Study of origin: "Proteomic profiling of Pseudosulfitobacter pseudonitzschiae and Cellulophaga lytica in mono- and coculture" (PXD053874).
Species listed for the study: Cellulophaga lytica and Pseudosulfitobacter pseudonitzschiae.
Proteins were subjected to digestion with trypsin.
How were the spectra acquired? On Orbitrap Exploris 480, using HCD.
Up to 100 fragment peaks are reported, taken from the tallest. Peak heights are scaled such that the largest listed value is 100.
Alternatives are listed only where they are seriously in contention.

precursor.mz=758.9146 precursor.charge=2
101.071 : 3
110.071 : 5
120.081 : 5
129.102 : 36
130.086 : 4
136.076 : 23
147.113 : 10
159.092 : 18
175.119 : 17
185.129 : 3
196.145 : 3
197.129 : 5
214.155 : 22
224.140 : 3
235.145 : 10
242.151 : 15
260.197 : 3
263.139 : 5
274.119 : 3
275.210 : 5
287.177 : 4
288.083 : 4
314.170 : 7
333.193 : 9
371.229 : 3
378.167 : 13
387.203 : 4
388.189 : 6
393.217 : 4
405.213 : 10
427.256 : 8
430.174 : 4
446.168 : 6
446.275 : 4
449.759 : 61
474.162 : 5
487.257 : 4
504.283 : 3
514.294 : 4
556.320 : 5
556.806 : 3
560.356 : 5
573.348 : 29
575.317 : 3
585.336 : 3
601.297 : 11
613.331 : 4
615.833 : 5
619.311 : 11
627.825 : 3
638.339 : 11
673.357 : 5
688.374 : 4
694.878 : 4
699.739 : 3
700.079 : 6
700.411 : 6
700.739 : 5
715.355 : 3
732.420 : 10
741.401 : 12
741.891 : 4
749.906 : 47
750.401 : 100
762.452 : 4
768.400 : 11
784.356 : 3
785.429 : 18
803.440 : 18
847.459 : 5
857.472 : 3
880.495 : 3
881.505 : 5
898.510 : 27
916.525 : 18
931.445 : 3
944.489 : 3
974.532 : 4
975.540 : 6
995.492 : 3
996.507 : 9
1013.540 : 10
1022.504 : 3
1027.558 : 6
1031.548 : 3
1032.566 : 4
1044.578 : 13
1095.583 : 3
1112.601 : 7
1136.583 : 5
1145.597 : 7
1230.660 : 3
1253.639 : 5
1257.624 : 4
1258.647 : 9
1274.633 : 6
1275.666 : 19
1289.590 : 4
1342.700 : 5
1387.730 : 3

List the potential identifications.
{"QIYVDLPDIRER": "almost certain, 99%"}

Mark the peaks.
- precursor-NH3++, 750.401
- y7++, 449.759
- precursor-H2O++, 749.906
- y4, 573.348
- y7, 898.510
- immonium Y, 136.076
- a2, 214.155
- y10, 1275.666
- y6, 785.429
- y1, 175.119
- b2, 242.151
- b5-H2O, 601.297
- y6-NH3, 768.400
- b5, 619.311
- y10++, 638.339
- y8, 1013.540
- b3, 405.213
- y8-NH3, 996.507
- y10-NH3, 1258.647
- y9, 1112.601
- b3-NH3, 388.189
- b11, 1342.700
- y4-NH3, 556.320
- y6++, 393.217
- b3-H2O, 387.203
- b4-NH3, 487.257
- y11++, 694.878
- y5, 688.374
- y9-NH3, 1095.583
- y9++, 556.806
- y7-H2O, 880.495
- b4, 504.283
- a1, 101.071
- b2-H2O, 224.140
Further peaks fit a co-eluting peptide: YVDYKDPDFLIK [z=2] - y1 147.113, y2 260.197, b2 263.139, b3 378.167, b6 784.356, y7 847.459, y10 1253.639